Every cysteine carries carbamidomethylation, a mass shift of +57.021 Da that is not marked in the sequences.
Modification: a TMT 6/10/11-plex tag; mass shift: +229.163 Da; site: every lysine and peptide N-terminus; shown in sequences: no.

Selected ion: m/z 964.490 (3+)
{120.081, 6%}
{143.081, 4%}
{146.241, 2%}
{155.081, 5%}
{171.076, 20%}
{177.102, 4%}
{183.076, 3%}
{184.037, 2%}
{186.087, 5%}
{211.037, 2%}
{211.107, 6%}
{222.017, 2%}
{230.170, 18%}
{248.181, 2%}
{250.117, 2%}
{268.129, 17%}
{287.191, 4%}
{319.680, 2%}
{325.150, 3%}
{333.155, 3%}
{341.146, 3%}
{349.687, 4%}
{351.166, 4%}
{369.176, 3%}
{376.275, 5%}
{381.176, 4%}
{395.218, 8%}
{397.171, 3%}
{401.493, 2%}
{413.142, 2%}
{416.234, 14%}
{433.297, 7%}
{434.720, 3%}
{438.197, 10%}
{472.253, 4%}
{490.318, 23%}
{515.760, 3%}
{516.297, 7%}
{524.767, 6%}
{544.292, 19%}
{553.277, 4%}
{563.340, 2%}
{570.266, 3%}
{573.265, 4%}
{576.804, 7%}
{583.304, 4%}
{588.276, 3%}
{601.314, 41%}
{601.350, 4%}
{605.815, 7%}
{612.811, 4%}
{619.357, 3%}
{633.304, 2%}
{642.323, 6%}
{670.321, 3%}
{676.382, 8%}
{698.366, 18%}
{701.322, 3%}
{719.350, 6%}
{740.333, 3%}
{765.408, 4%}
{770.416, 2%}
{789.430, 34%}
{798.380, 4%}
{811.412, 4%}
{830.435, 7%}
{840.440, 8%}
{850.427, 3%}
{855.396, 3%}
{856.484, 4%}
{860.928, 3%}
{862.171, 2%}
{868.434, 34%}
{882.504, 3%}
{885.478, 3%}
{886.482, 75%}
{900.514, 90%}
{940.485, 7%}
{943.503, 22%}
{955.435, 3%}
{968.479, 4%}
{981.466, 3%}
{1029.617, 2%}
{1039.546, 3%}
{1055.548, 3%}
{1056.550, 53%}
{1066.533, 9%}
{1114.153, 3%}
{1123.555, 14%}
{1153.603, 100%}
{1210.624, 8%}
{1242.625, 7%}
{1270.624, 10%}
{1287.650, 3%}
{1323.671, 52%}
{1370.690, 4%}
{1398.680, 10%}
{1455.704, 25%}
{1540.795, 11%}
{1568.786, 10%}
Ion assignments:
376.28: y1 +K
433.30: y2 +G
490.32: y3 +G
619.36: y4 +E
676.38: y5 +G
789.43: y6 +P[Oxidation]
395.22: y6(2+)
886.48: y7 +P
943.50: y8 +G
472.25: y8(2+)
1056.55: y9 +P[Oxidation]
1153.60: y10 +P
1210.62: y11 +G
605.82: y11(2+)
1323.67: y12 +P[Oxidation]
287.19: b1 +G
416.23: b2 +E
544.29: b3 +Q
601.31: b4 +G
698.37: b5 +P
811.41: b6 +P[Oxidation]
868.43: b7 +G
1066.53: b9 +PT
1123.56: b10 +G
1270.62: b11 +F
1398.68: b12 +Q
1455.70: b13 +G
1568.79: b14 +L
601.35: y4-H2O
583.30: b4-H2O
850.43: b7-H2O
516.30: a3
840.44: a7
1242.63: a11
1370.69: a12
1540.80: a14
143.08: internal-P[Oxidation]G-CO
155.08: internal-GP
171.08: internal-P[Oxidation]G
186.09: internal-QG
211.11: internal-PP[Oxidation]
268.13: internal-GPP[Oxidation]
325.15: internal-GPP[Oxidation]G
333.16: internal-GFQ
369.18: internal-P[Oxidation]GPT
381.18: internal-P[Oxidation]GPP[Oxidation]
397.17: internal-PP[Oxidation]GE
438.20: internal-P[Oxidation]GPP[Oxidation]G
573.27: internal-P[Oxidation]GPTGF
588.28: internal-PTGFQG
120.08: Imm-F
230.17: cleaved tag
Peptide call: GEQGPP[Oxidation]GPTGFQGLP[Oxidation]GPP[Oxidation]GPP[Oxidation]GEGGK
Posterior probability: 75%
Could also be: something unlisted (25%)

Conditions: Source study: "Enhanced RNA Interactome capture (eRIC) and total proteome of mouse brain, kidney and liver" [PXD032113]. Sample species: Mus musculus. Sample details: strain: C57BL/6J; genotype: wild type. The protease here was trypsin. MS instrument: Orbitrap Fusion Lumos.